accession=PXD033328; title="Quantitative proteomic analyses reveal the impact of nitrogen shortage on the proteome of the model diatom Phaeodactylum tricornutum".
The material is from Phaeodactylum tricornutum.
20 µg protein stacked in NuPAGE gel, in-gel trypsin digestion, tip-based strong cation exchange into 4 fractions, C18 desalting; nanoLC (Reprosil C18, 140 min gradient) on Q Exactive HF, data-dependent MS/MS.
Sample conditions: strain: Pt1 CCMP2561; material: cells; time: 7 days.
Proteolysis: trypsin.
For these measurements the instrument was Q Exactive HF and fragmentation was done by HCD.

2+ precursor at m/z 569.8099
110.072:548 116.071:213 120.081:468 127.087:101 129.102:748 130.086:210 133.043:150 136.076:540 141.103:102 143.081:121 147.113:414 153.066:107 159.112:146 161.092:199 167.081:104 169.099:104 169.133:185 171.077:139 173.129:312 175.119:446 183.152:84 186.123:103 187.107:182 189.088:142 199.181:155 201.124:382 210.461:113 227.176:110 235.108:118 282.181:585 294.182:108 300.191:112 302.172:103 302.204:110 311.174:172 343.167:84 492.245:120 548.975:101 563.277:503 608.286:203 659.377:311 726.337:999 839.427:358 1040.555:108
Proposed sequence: VSLLYASTER, probability 0.99
PTMs: none; Elemental formula: C50H83N13O17; Theoretical neutral mass: 1137.6030 Da; Precursor error: +2.0 ppm; Matched intensity: 38%; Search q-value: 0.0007; Protein: Uncharacterized protein (PHATRDRAFT_38174, B7G553); Position in protein: 180-189; Observed mass: 1137.605 Da; Order not fixed by the main ion series: V1-S2, S7-E9
Ion assignments: 726.34 -> y6; 282.18 -> b3-H2O; 136.08 -> immonium Y; 563.28 -> y5; 175.12 -> y1; 839.43 -> y7; 187.11 -> b2; 159.11 -> a2; 492.25 -> y4; 300.19 -> b3; 169.10 -> b2-H2O